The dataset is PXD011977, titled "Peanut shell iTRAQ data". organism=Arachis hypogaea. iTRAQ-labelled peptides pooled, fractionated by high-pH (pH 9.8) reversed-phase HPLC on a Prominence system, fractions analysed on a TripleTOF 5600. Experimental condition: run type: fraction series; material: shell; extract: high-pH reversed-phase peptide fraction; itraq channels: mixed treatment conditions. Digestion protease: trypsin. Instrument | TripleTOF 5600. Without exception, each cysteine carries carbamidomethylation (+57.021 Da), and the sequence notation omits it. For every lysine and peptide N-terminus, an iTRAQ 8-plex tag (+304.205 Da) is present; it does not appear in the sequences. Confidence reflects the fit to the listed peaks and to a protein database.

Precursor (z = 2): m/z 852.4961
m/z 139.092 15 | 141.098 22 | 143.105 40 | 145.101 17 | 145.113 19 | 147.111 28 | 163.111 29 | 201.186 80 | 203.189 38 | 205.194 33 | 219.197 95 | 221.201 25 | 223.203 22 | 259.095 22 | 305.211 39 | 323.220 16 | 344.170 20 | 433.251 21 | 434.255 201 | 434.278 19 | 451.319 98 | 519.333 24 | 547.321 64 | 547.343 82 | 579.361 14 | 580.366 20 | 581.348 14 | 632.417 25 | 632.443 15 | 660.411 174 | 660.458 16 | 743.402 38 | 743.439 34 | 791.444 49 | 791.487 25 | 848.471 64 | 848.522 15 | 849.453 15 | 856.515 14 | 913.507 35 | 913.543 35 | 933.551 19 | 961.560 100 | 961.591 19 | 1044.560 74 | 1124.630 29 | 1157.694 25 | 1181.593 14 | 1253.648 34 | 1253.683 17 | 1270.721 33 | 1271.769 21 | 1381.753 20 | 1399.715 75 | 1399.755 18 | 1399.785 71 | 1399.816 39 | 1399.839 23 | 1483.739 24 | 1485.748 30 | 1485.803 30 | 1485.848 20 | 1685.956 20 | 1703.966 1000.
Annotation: 451.319 [y1], 580.366 [y2], 743.439 [y3], 856.515 [y4], 913.543 [y5], 1044.560 [y6], 1270.721 [y8], 434.255 [b1], 547.343 [b2], 660.411 [b3], 848.471 [b5], 961.560 [b6], 1124.630 [b7], 1253.683 [b8], 632.417 [a3], 305.211 [cleaved tag]
Sequence: ELLMGIYEK
Certainty: 0.99
PTMs: only the fixed ones
Molecular formula: C64[13C]14H130N16[15N]2O21S
Bond coverage: 8 of 8
Observed mass: 1702.978 Da